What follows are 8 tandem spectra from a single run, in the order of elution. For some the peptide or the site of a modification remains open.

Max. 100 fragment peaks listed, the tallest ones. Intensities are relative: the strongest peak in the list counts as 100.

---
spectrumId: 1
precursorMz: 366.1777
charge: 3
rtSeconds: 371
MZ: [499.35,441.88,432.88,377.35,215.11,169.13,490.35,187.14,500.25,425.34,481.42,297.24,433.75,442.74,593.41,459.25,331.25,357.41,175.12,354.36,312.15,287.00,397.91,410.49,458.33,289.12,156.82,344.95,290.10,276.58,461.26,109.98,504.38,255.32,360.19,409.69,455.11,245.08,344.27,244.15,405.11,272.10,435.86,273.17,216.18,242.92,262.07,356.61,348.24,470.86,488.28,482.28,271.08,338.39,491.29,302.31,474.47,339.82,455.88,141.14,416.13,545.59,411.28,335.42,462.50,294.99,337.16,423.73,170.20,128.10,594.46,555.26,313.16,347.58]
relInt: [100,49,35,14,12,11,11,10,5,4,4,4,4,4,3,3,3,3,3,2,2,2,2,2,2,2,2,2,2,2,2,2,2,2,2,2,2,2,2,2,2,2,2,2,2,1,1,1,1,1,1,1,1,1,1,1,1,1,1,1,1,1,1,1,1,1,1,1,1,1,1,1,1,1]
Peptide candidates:
  VDEC[Carbamidomethyl]PAIHR - 0.99
Peaks accounted for: y1 at 175.12 | a2 at 187.14 | b2 at 215.11 | y5++ at 297.24 | y2 at 312.15 | y6++ at 377.35 | y3 at 425.34 | y7-H2O++ at 432.88 | y7++ at 441.88 | y8-H2O++ at 490.35 | y8++ at 499.35 | y5 at 593.41 | y5 iso1 at 594.46

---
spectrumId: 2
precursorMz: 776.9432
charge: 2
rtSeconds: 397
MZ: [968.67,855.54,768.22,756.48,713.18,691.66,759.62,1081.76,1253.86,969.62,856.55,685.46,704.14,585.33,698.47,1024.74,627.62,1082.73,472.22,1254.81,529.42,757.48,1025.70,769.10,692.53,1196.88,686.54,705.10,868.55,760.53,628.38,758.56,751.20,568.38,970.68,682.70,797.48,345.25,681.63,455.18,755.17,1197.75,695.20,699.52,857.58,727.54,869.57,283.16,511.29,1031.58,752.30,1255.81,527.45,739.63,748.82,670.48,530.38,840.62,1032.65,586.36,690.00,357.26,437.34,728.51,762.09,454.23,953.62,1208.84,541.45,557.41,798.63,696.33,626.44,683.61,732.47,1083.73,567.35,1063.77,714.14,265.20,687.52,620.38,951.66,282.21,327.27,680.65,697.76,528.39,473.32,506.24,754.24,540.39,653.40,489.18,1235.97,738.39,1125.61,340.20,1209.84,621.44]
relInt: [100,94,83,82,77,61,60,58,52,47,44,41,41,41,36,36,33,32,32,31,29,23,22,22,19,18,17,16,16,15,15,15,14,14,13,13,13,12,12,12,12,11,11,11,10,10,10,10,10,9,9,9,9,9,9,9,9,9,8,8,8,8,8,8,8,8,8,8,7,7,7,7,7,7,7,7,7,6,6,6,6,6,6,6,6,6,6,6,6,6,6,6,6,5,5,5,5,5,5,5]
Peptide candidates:
  GNKGDIIVARPSPTK - 0.99
Peaks accounted for: b3-H2O at 282.21 | b3-NH3 at 283.16 | y3-H2O at 327.27 | b4-NH3 at 340.20 | y3 at 345.25 | b4 at 357.26 | b5-H2O at 454.23 | b5-NH3 at 455.18 | b5 at 472.22 | b5 iso1 at 473.32 | y5 at 529.42 | y5 iso1 at 530.38 | y10++ at 541.45 | a6 at 557.41 | b6-H2O at 567.35 | b6-NH3 at 568.38 | b6 at 585.33 | b6 iso1 at 586.36 | y12++ at 627.62 | a7 at 670.48 | y6 at 685.46 | y6 iso1 at 686.54 | y13++ at 691.66 | b7 at 698.47 | b7 iso1 at 699.52 | b14++ at 704.14 | y7 at 756.48 | y7 iso1 at 757.48 | prec-H2O++ at 768.22 | b8 at 797.48 | b8 iso1 at 798.63 | a9 at 840.62 | y8 at 855.54 | y8 iso1 at 856.55 | b9 at 868.55 | b9 iso1 at 869.57 | y9-NH3 at 951.66 | y9 at 968.67 | y9 iso1 at 969.62 | b10 at 1024.74 | b10 iso1 at 1025.70 | y10-H2O at 1063.77 | y10 at 1081.76 | y10 iso1 at 1082.73 | y11 at 1196.88 | y11 iso1 at 1197.75 | b12 at 1208.84 | b12 iso1 at 1209.84 | y12 at 1253.86 | y12 iso1 at 1254.81

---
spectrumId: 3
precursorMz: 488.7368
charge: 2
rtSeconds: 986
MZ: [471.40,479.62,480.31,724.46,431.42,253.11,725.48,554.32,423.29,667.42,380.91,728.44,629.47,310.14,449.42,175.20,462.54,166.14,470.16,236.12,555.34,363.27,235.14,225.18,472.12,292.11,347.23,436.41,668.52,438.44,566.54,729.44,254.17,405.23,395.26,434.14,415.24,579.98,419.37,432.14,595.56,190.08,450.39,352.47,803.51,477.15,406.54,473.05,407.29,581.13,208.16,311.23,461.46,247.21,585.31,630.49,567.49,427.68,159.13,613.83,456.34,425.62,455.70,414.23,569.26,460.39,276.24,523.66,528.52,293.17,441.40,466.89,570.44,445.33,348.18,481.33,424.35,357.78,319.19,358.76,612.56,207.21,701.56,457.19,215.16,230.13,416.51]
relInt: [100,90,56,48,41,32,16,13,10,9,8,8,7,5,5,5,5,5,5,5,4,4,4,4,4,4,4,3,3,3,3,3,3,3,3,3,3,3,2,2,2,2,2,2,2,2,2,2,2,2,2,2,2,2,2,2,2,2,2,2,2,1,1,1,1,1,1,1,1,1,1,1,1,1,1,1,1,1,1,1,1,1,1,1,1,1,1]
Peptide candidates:
  DHGLFMTR - 0.99
Peaks accounted for: y1 at 175.20 | a2 at 225.18 | b2-H2O at 235.14 | b2 at 253.11 | b3-H2O at 292.11 | b3 at 310.14 | a4 at 395.26 | b4-H2O at 405.23 | b4 at 423.29 | b4 iso1 at 424.35 | y7++ at 431.42 | prec-H2O++ at 479.62 | y4 at 554.32 | y4 iso1 at 555.34 | y5 at 667.42 | y5 iso1 at 668.52 | y6 at 724.46 | y6 iso1 at 725.48

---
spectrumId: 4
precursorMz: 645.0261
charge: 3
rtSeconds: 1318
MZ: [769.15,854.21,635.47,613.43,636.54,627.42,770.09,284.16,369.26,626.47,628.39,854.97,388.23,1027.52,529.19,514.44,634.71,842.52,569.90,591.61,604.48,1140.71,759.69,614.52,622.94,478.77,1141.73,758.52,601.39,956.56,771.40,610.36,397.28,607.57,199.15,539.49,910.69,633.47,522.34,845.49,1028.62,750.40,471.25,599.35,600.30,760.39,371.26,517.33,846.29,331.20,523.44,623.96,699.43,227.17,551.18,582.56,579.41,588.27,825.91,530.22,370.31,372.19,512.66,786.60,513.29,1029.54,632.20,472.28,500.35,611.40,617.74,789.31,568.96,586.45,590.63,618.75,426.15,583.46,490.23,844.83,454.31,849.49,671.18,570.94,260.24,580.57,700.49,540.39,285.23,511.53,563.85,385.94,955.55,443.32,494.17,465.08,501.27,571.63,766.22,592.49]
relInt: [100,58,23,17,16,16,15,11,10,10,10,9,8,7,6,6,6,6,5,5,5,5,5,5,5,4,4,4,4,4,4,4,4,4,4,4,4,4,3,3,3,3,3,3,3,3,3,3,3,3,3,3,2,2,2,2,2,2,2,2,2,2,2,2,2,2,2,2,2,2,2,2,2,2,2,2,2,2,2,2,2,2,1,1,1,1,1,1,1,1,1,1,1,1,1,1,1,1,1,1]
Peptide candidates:
  LLGLPVVNHHTHEEIPK - 0.99
Peaks accounted for: b3 at 284.16 | a4 at 369.26 | b4 at 397.28 | y13++ at 769.15 | y15++ at 854.21 | y16++ at 910.69

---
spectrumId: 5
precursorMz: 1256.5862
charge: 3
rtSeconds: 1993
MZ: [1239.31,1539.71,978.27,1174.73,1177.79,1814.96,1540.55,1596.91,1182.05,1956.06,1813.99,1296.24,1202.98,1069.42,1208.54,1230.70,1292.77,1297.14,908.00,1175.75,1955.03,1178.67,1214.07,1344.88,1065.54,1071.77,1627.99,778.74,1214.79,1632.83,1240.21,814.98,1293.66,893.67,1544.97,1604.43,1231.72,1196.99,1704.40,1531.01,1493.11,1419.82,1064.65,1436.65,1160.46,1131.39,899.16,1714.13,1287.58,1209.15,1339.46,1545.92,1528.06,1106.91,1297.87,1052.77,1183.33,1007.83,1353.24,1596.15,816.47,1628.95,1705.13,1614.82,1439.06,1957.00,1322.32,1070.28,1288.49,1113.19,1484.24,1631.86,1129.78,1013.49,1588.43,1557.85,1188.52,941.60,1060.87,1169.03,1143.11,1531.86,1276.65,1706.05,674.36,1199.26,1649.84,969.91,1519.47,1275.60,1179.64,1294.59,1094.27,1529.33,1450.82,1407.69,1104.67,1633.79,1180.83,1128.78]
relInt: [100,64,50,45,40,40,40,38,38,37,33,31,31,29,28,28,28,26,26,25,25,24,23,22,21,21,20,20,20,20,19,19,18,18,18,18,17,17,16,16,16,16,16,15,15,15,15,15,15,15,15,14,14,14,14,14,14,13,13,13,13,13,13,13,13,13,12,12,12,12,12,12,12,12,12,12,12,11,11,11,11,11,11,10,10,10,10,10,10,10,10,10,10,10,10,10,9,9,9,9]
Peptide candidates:
  KVDSFHANTQYQHAWPLLSHDDLGNSDQSNNTK - 0.99
Peaks accounted for: y8 at 893.67 | y18++ at 978.27 | y10 at 1064.65 | b18++ or b28+++ at 1069.42 | y20++ at 1106.91 | b10 at 1128.78 | y11 at 1177.79 | y11 iso1 at 1178.67 | y22++ at 1239.31 | y12 at 1292.77 | y12 iso1 at 1293.66 | b22++ at 1296.24 | y13 at 1407.69 | b12 at 1419.82 | y27++ at 1528.06 | y14 at 1544.97 | y14 iso1 at 1545.92 | y15-NH3 at 1614.82 | b14 at 1627.99 | b14 iso1 at 1628.95 | y15 at 1631.86 | b15 at 1813.99 | b15 iso1 at 1814.96 | y18 at 1955.03 | y18 iso1 at 1956.06

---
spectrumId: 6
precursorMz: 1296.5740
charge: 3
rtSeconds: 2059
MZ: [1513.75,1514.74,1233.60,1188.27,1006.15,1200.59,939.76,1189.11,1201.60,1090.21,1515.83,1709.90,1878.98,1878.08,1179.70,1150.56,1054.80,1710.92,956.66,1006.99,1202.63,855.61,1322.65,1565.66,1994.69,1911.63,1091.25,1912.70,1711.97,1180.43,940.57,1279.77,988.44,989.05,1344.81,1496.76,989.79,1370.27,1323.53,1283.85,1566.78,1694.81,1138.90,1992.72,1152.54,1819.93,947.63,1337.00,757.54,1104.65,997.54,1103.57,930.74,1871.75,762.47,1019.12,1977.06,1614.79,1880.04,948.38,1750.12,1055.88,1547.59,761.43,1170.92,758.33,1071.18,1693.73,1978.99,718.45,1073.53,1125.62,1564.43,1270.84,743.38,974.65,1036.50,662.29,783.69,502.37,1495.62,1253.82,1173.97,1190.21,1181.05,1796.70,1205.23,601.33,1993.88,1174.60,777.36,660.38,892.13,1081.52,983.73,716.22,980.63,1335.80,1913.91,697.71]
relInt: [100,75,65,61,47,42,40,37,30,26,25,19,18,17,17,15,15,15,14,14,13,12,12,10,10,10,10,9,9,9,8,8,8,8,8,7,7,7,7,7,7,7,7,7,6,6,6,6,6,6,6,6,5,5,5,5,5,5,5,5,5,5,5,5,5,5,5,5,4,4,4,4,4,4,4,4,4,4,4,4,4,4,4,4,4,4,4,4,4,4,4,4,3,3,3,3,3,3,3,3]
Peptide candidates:
  NHHSADVC[Carbamidomethyl]GGDGDGSVC[Carbamidomethyl]ADVPAPVPESPPSNSSEIIEK - 0.99
Peaks accounted for: y4 at 502.37 | b6 at 662.29 | y6 at 718.45 | b7-H2O at 743.38 | b7 at 761.43 | y16++ at 855.61 | y18++ at 939.76 | b19++ at 956.66 | y19++ at 989.05 | b20++ at 1006.15 | b21++ at 1054.80 | b22++ at 1090.21 | y10 at 1103.57 | b11 at 1150.56 | b24++ at 1188.27 | y11 at 1200.59 | y11 iso1 at 1201.60 | y25++ at 1283.85 | b13 at 1322.65 | b13 iso1 at 1323.53 | b27++ at 1344.81 | y14-NH3 at 1496.76 | y14 at 1513.75 | y14 iso1 at 1514.74 | b16-H2O at 1547.59 | y31++ at 1564.43 | b16 at 1565.66 | b16 iso1 at 1566.78 | b34++ at 1693.73 | y16 at 1709.90 | y16 iso1 at 1710.92 | b18 at 1796.70 | y18 at 1878.08 | y18 iso1 at 1878.98 | b19 at 1911.63 | b19 iso1 at 1912.70 | y19 at 1977.06

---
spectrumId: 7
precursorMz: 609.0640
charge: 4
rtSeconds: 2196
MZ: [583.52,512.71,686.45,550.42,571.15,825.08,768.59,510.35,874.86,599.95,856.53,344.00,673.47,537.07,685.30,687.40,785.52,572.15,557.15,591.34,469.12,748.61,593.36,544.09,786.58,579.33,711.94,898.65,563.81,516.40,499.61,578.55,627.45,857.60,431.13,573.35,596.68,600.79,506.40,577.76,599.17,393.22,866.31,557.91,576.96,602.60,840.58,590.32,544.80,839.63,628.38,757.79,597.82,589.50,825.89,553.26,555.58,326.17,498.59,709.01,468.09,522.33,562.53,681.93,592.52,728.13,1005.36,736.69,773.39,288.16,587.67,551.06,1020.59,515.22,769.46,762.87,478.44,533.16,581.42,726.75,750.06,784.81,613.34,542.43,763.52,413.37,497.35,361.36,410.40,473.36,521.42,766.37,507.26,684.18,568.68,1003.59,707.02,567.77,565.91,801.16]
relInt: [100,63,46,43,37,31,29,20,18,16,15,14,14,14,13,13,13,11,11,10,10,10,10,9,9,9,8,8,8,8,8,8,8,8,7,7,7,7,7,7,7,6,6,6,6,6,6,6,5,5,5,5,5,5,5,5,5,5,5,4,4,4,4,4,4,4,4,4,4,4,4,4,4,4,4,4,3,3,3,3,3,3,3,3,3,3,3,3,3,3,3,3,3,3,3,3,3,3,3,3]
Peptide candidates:
  RVSSHPAGGGNGGSSNLLVPLDWR - 0.90
Peaks accounted for: y5++ or y2-NH3 at 344.00 | b17+++ at 512.71 | b18+++ at 550.42 | b19+++ at 583.52 | y5 at 686.45 | y5 iso1 at 687.40 | b16++ at 711.94 | b17++ at 768.59 | y6 at 785.52 | b18++ at 825.08 | b19++ at 874.86 | y7 at 898.65 | b11 at 1020.59

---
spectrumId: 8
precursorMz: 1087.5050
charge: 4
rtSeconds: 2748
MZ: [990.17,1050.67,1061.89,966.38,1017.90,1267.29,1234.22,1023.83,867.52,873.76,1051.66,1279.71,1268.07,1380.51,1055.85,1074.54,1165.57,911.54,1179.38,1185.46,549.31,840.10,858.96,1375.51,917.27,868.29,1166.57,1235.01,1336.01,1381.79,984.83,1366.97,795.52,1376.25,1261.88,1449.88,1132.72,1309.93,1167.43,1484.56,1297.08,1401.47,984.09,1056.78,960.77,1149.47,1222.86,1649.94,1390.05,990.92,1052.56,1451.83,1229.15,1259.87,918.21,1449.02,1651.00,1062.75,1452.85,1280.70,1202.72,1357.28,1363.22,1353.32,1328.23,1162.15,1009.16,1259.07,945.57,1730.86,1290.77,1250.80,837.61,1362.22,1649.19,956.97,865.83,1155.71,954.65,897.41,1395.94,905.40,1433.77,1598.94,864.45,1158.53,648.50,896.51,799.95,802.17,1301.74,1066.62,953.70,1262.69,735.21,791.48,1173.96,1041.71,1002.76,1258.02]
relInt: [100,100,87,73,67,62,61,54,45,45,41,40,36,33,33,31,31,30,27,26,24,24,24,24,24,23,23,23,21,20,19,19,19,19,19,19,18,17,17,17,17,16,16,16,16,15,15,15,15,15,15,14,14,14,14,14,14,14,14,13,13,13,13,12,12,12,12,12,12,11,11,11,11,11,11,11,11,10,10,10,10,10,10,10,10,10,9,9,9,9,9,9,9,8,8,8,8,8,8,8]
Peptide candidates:
  MGTPTHTPNELANRHEGETLEANTM[Oxidation]FATNDPSAFVSDTVK - 0.65
  M[Oxidation]GTPTHTPNELANRHEGETLEANTMFATNDPSAFVSDTVK - 0.25
The site of the modification is ambiguous.
Peaks accounted for (best match): y5 at 549.31 | y6 at 648.50 | y7 at 795.52 | y16++ at 873.76 | y9 at 953.70 | b26+++ at 966.38 | b27+++ at 990.17 | b28+++ at 1023.83 | y10 at 1050.67 | y10 iso1 at 1051.66 | b29+++ at 1061.89 | b10 at 1066.62 | b21++ at 1158.53 | y11 at 1165.57 | y11 iso1 at 1166.57 | b34+++ at 1234.22 | b35+++ at 1267.29 | y12 at 1279.71 | y12 iso1 at 1280.70 | b24++ at 1301.74 | y13 at 1380.51 | y14 at 1451.83 | y14 iso1 at 1452.85 | y15 at 1598.94 | b30++ at 1649.19

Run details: Species: Trypanosoma brucei brucei TREU927. The sample: strain: TREU927; material: affinity-purified mitoribosomal small subunit assembly intermediate. Protein digestion was performed with trypsin. The experiment used LTQ Orbitrap Elite as its mass spectrometer. Fragments were measured at unit resolution, so match them within 0.5 m/z.